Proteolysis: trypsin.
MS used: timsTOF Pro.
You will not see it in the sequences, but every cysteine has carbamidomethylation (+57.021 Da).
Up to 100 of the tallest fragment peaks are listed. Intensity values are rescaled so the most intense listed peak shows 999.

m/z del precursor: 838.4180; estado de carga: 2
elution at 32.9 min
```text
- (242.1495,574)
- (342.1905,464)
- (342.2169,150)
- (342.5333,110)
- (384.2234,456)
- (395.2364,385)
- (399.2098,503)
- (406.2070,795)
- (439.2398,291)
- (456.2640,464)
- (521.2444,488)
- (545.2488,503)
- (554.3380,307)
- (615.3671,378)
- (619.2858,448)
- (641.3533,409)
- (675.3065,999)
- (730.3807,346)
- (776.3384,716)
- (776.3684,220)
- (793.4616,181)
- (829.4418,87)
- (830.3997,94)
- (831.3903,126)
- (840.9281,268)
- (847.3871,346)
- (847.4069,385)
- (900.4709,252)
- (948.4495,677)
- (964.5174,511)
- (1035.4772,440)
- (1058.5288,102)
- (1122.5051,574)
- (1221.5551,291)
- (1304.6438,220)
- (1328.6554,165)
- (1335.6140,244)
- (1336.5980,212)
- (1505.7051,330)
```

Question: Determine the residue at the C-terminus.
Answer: R = arginine.

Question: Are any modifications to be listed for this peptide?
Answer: Yes. Present: deamidation on N14.

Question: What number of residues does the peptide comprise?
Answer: 18 residues in total.

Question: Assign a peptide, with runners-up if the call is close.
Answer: IAGVNVSSTATGPN[+0.9840]GSSR
Confidence: 0.98

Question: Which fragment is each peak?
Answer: 242.15 b3, 406.21 y4, 554.34 b6, 641.35 b7, 675.31 y7, 776.34 y8, 829.44 b9, 847.39 y9, 900.47 b10, 948.45 y10, 1035.48 y11, 1058.53 b12, 1122.51 y12, 1221.56 y13, 1335.61 y14